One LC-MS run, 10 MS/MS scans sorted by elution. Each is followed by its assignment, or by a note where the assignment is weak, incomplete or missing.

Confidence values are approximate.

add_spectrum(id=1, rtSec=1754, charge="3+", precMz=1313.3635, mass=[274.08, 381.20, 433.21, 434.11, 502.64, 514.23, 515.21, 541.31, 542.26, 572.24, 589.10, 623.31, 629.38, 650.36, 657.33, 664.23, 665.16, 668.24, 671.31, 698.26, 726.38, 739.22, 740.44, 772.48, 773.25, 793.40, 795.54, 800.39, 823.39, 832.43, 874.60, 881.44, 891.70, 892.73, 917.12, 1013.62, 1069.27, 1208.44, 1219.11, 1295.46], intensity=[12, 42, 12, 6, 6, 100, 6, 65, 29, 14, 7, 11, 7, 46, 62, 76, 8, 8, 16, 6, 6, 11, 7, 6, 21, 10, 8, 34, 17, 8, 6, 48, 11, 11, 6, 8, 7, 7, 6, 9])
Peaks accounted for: no assignments
Candidate: no peptide assigned
Neutral mass: 3937.069 Da

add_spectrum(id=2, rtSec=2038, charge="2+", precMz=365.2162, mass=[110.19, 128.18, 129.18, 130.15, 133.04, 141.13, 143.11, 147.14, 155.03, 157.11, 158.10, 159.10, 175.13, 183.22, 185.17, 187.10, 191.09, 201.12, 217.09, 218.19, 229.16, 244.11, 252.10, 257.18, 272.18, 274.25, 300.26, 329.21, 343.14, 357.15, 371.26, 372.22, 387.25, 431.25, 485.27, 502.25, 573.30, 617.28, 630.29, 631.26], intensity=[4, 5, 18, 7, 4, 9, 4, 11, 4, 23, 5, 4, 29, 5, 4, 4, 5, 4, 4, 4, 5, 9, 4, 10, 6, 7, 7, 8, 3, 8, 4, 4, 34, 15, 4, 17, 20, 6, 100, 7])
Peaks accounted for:
129.18  a2
157.11  b2
175.13  y1
257.18  y2-NH3
274.25  y2
343.14  b4
387.25  y3
485.27  y4-NH3
502.25  y4
573.30  y5
630.29  y6
631.26  y6 isotope
Candidate: VGADIVR (confidence 99%)
PTMs: none | Neutral mass: 728.418 Da

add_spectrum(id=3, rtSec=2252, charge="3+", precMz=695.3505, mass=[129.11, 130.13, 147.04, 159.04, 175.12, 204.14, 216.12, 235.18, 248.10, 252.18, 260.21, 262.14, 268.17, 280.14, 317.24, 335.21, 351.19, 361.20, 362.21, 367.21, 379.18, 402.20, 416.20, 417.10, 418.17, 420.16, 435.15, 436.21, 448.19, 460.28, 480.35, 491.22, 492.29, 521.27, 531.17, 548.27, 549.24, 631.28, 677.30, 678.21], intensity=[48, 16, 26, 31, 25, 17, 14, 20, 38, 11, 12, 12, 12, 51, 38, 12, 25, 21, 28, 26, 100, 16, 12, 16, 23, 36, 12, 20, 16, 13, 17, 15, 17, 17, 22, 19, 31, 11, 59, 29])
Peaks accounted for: no assignments
Candidate: not identified
Neutral mass: 2083.030 Da

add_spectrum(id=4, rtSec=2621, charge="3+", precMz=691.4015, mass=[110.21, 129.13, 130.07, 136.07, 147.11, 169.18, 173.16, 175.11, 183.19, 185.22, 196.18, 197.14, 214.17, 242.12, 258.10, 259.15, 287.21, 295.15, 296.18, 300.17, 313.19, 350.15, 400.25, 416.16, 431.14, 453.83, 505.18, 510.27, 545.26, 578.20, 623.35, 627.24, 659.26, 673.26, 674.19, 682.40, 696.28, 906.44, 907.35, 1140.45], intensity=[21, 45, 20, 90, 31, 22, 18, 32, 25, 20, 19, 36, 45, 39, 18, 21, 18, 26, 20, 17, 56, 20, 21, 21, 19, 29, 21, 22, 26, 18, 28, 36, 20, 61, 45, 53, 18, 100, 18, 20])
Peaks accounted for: no assignments
Candidate: no confident match
Neutral mass: 2071.183 Da

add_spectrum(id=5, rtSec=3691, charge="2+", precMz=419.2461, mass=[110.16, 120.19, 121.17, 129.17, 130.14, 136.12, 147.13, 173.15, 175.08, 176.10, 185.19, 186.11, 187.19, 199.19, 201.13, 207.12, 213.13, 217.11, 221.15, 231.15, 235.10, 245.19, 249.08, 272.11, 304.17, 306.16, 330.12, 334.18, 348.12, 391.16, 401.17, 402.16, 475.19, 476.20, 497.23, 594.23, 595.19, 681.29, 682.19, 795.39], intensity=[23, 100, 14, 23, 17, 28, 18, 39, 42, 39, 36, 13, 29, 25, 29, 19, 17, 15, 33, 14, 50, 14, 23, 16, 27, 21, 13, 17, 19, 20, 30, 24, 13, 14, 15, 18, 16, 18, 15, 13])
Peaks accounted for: no assignments
Candidate: not identified
Neutral mass: 836.478 Da

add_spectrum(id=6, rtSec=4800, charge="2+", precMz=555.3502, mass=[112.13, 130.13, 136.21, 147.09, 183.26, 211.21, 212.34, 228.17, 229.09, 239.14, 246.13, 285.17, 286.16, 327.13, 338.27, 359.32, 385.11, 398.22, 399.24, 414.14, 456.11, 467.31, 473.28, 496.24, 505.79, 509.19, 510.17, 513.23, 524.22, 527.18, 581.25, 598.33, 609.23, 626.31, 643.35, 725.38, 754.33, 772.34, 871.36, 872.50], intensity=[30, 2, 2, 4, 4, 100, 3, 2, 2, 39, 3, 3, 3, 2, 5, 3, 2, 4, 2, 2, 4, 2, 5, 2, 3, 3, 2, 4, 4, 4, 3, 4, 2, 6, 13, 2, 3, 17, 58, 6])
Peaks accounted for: no assignments
Candidate: unassigned
Neutral mass: 1108.686 Da

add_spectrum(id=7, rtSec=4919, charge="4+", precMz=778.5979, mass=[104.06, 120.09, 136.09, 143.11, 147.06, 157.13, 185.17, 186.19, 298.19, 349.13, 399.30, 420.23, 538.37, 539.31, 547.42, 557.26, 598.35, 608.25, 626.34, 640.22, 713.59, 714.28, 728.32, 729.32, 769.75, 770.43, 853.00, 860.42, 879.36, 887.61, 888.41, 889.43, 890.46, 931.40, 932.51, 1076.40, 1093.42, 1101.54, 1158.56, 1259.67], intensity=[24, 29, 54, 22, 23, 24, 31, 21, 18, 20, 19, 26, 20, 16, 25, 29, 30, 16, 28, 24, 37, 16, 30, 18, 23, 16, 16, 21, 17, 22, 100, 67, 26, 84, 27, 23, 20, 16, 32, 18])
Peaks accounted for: no assignments
Candidate: no reliable match
Neutral mass: 3110.362 Da

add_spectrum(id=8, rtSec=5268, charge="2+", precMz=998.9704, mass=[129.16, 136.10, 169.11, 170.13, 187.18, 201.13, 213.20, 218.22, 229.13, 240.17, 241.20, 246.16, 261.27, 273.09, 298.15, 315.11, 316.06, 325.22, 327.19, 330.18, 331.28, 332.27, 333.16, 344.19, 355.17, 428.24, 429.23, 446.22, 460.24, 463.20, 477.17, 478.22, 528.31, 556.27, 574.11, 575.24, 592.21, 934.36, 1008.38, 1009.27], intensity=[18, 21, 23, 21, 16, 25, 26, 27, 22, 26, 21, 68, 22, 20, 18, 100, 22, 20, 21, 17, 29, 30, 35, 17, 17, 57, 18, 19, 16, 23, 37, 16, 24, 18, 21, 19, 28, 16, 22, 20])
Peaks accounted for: no assignments
Candidate: unassigned
Neutral mass: 1995.926 Da

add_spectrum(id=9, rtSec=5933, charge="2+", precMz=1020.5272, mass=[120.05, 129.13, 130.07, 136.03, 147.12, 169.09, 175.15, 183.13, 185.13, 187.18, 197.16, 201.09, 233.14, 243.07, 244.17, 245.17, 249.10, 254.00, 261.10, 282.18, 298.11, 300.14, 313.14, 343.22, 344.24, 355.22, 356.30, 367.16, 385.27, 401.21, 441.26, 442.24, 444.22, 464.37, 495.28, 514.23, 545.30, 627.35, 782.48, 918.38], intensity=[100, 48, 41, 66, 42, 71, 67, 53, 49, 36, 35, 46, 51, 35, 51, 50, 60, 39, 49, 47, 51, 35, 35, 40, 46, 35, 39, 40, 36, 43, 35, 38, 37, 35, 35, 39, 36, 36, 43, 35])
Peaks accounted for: no assignments
Candidate: not identified
Neutral mass: 2039.040 Da

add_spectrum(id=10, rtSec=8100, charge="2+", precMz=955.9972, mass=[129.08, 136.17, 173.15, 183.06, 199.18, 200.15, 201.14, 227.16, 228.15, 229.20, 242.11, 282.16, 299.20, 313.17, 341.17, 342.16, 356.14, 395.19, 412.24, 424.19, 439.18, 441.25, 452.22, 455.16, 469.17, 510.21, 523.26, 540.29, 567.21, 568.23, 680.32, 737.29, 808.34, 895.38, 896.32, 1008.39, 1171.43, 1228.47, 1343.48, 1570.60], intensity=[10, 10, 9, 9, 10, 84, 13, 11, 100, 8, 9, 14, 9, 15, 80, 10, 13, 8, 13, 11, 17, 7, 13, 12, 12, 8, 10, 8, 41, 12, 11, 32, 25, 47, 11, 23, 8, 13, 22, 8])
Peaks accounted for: no assignments
Candidate: not identified
Neutral mass: 1909.980 Da

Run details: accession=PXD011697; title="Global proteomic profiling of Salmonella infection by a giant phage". The analysed material came from Salmonella phage SPN3US. Conditions of this sample: material: cells; medium: M9CA medium with glucose. The enzyme used for digestion was trypsin. The peptides were measured on Orbitrap Fusion Lumos. Expect fragment mass errors of up to 0.5 m/z.